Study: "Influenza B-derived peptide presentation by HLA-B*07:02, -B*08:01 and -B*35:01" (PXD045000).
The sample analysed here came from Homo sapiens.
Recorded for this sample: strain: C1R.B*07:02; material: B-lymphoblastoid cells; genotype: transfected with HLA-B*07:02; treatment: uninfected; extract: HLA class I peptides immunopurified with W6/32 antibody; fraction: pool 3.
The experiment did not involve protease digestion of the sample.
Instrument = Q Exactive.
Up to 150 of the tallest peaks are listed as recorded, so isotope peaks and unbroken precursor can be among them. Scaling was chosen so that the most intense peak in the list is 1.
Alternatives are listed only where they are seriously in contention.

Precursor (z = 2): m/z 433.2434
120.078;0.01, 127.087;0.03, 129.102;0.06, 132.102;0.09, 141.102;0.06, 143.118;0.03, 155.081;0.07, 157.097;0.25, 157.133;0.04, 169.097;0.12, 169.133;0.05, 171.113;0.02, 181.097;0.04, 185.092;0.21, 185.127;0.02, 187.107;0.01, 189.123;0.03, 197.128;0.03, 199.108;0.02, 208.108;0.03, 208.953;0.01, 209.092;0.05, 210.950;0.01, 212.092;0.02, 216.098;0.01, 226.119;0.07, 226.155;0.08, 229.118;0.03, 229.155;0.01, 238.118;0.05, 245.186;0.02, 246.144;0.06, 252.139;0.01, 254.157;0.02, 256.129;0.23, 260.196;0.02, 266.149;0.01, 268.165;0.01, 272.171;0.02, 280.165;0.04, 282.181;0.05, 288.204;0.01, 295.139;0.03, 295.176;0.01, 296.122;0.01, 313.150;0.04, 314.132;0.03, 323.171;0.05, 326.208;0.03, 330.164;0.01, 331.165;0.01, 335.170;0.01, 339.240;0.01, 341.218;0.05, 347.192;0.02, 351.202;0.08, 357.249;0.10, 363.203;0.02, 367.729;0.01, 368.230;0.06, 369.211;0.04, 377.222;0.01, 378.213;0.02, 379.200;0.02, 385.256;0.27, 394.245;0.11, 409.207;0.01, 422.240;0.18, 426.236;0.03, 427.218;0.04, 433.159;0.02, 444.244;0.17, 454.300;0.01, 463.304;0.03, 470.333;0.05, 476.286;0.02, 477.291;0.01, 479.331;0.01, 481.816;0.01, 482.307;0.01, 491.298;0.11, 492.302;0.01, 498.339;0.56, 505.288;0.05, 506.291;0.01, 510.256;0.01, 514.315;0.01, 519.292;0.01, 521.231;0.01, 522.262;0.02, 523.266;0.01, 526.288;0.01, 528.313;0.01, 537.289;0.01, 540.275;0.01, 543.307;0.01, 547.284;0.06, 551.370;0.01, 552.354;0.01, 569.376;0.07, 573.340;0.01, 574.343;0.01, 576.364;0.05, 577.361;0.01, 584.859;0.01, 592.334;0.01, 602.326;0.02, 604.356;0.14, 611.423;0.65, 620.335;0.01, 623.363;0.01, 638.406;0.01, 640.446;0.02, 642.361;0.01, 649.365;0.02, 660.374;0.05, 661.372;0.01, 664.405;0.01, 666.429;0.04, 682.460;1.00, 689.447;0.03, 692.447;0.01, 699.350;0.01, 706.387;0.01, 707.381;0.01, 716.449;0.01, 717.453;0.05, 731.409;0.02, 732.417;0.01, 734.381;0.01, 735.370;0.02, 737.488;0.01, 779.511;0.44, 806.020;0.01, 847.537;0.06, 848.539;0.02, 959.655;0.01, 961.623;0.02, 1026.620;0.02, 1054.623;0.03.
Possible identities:
1. GPAPVPTNL: good
Mods: none
Monoisotopic mass: 864.4705 Da
Explained intensity: 16%
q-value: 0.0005
Source protein: ATP-dependent DNA helicase Q4 (RECQL4, O94761)
Protein positions: 666-674
Protein's organism: Homo sapiens
Neutral mass: 864.472 Da
Residues whose order the peaks leave open: G1-P2
Explained peaks: 127.087 (a2), 132.102 (y1), 155.081 (b2), 208.108 (b3-18), 226.119 (b3), 229.118 (y2-17), 246.144 (y2), 295.176 (a4), 323.171 (b4), 330.164 (y3-17), 347.192 (y3), 394.245 (a5), 422.240 (b5), 426.236 (y4-18), 427.218 (y4-17), 444.244 (y4), 491.298 (a6), 492.302 (a6 iso1), 519.292 (b6), 526.288 (y5-17), 543.307 (y5), 602.326 (b7-18), 620.335 (b7), 706.387 (a8), 734.381 (b8)